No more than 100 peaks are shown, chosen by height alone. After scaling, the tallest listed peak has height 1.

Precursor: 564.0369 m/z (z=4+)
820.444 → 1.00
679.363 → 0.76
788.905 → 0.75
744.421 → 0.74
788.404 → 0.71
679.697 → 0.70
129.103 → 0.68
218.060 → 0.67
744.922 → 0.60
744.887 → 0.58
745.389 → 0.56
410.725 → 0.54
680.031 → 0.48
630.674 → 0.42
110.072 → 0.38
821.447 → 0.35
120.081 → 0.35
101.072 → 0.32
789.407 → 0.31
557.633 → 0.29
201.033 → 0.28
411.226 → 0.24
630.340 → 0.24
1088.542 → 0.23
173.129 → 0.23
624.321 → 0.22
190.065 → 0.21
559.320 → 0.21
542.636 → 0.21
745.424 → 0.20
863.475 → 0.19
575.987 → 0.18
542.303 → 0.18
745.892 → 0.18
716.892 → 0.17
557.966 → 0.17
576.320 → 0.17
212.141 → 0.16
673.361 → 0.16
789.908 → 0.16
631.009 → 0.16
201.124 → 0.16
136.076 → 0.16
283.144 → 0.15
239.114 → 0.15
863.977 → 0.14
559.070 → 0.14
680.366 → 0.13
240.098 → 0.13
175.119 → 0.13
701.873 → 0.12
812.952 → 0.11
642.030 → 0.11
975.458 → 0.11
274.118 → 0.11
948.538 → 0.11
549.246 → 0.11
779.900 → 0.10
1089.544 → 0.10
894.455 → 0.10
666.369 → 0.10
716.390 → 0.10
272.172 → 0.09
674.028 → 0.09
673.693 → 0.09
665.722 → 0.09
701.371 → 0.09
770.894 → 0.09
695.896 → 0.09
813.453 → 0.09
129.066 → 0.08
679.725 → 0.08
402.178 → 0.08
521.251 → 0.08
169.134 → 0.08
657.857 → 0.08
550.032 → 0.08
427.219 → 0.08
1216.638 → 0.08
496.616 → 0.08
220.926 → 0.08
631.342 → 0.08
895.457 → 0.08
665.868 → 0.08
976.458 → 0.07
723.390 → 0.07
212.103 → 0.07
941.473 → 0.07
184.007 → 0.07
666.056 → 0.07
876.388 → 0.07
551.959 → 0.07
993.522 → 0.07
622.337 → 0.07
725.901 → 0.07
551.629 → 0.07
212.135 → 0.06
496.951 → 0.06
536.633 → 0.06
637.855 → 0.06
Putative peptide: GC(+57.02)FYTHPTEVLKPVSQHPR
Estimated probability: 0.99
Molecular formula: C101H153N29O28S
Calculated mass: 2252.1161 Da
Mass error: +1.1 ppm
Bonds covered: 12 of 18
Organism: Homo sapiens
Measured neutral mass: 2252.118 Da
Ions assigned:
175.119 y1
272.172 y2
624.321 y5
723.390 y6
820.444 y7
410.725 y7(2+)
948.538 y8
695.896 y12(2+)
744.421 y13(2+)
496.616 y13(3+)
812.952 y14(2+)
542.303 y14(3+)
863.475 y15(2+)
575.987 y15(3+)
630.340 y16(3+)
679.363 y17(3+)
218.060 b2
190.065 a2
239.114 int(TH)
402.178 int(YTH)
427.219 int(PTEV)
549.246 int(FYTH)
101.072 Q immonium
110.072 H immonium
120.081 F immonium
136.076 Y immonium
411.226 y7(2+) iso1
496.951 y13(3+) iso1
542.636 y14(3+) iso1
576.320 y15(3+) iso1
630.674 y16(3+) iso1
631.009 y16(3+) iso2
631.342 y16(3+) iso3
679.697 y17(3+) iso1
680.031 y17(3+) iso2
680.366 y17(3+) iso3
744.922 y13(2+) iso1
745.424 y13(2+) iso2
813.453 y14(2+) iso1
821.447 y7 iso1
863.977 y15(2+) iso1

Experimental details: Sample origin: Homo sapiens. Digestion: trypsin. Precursor fragmentation: HCD.